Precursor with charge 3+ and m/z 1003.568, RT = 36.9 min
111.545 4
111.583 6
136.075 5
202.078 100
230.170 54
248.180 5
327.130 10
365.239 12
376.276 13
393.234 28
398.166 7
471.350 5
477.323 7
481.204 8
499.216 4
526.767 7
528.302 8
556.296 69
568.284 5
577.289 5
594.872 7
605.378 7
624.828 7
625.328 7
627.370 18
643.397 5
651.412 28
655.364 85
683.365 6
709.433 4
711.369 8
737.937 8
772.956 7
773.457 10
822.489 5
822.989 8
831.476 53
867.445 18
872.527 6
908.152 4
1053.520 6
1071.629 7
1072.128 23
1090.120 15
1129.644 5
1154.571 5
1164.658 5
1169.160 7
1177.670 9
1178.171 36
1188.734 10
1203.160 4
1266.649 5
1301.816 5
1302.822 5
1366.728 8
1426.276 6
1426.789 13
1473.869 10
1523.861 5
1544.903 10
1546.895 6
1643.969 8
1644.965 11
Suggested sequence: [TMT6plex]-YYVPN[Deamidated]NATLVVAGDIK[TMT6plex]PEQTK[TMT6plex]
ID confidence: 98%
Molecular formula: C129[13C]12H225N28[15N]3O40; Monoisotopic mass: 3007.6839 Da; Explained intensity: 63%; Bond coverage: 14 of 20; Residues the ladder does not order: P4-N5, N6-L9, G13-D14, P17-E18
What each peak is:
| m/z | ion |
|---|---|
| 136.075 | immonium Y |
| 230.170 | tag ion |
| 327.130 | internal-PN[Deamidated]N |
| 365.239 | a1 |
| 376.276 | y1 |
| 393.234 | b1 |
| 398.166 | internal-PN[Deamidated]NA |
| 471.350 | internal-IK[TMT6plex] |
| 477.323 | y2 |
| 499.216 | internal-PN[Deamidated]NAT |
| 528.302 | a2 |
| 556.296 | b2 |
| 594.872 | y6²⁺ |
| 605.378 | y3 |
| 627.370 | a3 |
| 643.397 | internal-GDIK[TMT6plex] |
| 651.412 | y7²⁺ |
| 655.364 | b3 |
| 772.956 | y10²⁺ |
| 773.457 | y10²⁺ 13C |
| 822.489 | y11²⁺ |
| 822.989 | y11²⁺ 13C |
| 831.476 | y5 |
| 867.445 | b5 |
| 1071.629 | y16²⁺ |
| 1169.160 | y18-NH3²⁺ |
| 1177.670 | y18²⁺ |
| 1188.734 | y6 |
| 1266.649 | b9 |
| 1301.816 | y7 |
| 1302.822 | y7 13C |
| 1473.869 | y9 |
| 1544.903 | y10 |
| 1643.969 | y11 |
| 1644.965 | y11 13C |

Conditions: The sample is from Chryseobacterium sp. P567. Enzyme: trypsin. Instrument: Orbitrap Exploris 480, HCD.